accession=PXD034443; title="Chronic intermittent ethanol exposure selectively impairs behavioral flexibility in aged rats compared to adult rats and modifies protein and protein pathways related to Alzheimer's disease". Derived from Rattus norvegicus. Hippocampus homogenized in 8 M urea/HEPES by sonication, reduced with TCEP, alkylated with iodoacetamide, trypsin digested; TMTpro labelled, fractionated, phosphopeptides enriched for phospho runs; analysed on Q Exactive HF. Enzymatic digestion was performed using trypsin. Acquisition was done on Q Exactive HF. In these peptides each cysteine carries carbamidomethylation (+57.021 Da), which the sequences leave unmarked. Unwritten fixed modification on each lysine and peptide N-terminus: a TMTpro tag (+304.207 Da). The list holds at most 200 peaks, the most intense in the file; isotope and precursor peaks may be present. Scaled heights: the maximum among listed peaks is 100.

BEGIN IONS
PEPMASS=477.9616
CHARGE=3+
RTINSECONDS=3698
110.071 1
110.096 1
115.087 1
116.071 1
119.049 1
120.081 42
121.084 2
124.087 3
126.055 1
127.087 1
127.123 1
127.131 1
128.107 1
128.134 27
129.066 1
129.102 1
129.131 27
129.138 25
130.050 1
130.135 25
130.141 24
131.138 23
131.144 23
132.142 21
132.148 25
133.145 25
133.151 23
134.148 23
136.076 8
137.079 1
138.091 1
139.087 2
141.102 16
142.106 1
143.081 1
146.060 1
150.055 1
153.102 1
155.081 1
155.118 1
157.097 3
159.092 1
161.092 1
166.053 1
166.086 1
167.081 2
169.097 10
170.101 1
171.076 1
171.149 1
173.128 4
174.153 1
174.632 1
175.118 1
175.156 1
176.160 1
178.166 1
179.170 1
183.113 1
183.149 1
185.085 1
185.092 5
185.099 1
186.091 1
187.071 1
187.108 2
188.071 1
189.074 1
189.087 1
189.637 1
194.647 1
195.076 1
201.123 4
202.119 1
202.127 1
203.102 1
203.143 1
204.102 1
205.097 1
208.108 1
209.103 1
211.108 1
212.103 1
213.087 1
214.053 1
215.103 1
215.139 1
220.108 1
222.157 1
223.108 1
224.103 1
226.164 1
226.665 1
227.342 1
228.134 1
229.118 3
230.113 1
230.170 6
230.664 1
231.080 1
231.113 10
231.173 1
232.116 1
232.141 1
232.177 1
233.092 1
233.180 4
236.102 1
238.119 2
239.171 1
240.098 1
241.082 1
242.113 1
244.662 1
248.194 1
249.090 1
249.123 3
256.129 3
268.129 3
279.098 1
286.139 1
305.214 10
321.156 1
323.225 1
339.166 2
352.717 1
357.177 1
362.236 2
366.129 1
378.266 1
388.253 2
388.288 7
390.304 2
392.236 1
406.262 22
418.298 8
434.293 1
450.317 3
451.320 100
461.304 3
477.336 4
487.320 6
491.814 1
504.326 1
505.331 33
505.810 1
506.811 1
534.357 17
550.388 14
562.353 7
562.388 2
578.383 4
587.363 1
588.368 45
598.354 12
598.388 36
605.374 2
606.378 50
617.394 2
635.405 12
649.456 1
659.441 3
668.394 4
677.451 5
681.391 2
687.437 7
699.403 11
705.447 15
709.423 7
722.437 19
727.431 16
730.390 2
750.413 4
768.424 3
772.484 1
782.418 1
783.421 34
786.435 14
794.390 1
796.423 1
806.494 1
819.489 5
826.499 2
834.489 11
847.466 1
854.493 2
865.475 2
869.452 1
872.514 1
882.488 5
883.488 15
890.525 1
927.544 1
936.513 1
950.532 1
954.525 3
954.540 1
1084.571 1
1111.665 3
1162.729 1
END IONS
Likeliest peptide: TVTVEFK
Conf.: 99%
Modifications: only the fixed ones
Formula: C54[13C]14H112N10[15N]4O18
Monoisotopic mass: 1430.8630 Da
Neutral mass: 1430.863 Da
Fragment ions: 451.320 y1 | 226.164 y1(2+) | 598.388 y2 | 727.431 y3 | 826.499 y4 | 927.544 y5 | 406.262 b1 | 505.331 b2 | 606.378 b3 | 705.447 b4 | 834.489 b5 | 434.293 y1-17 | 709.423 y3-18 | 487.320 b2-18 | 588.368 b3-18 | 687.437 b4-18 | 378.266 a1 | 578.383 a3 | 677.451 a4 | 806.494 a5 | 173.128 internal-VT-28 | 183.113 internal-VT-18 | 201.123 internal-VT | 211.108 internal-VE-18 | 229.118 internal-VE | 120.081 immonium F | 305.214 intact tag | 127.123 reporter ion | 127.131 reporter ion | 128.134 reporter ion | 129.131 reporter ion | 129.138 reporter ion | 130.135 reporter ion | 130.141 reporter ion | 131.138 reporter ion | 131.144 reporter ion | 132.142 reporter ion | 132.148 reporter ion | 133.145 reporter ion | 133.151 reporter ion | 134.148 reporter ion | 121.084 immonium F+i | 202.127 internal-VT+i | 226.665 y1(2+)+i